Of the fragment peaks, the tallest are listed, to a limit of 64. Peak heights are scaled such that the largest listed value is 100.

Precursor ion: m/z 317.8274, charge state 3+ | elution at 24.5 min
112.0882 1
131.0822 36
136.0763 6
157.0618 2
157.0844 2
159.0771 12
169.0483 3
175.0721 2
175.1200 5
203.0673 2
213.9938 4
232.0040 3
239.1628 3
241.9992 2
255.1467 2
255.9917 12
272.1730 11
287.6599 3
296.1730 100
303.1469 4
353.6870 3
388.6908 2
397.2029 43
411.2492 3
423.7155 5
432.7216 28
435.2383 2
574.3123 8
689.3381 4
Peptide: SASDYRPR 99%
Molecular formula: C39H62N14O14
Precursor mass error: +3.5 ppm
Share of listed intensity explained: 88%
Backbone bonds with an ion: 6 of 7
From protein: Transmembrane protein 79 (TMEM79, Q9BSE2)
Organism: Homo sapiens
Precursor neutral mass: 950.460 Da
Residues whose order the peaks leave open: Y5-R6
Marked peaks: {"175.12": "y1", "272.17": "y2", "296.17": "y4^2", "353.69": "y5^2", "397.20": "y6^2", "432.72": "y7^2", "159.08": "b2", "255.15": "y2-NH3", "411.25": "y3-NH3", "574.31": "y4-NH3", "287.66": "y4-NH3^2", "689.34": "y5-NH3", "388.69": "y6-NH3^2", "423.72": "y7-H2O^2", "131.08": "a2", "175.07": "internal SD-CO", "203.07": "internal SD", "112.09": "imm. R-NH3", "136.08": "imm. Y"}

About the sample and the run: The sample was obtained from Homo sapiens. Protease used: trypsin. Peptides were fragmented with HCD.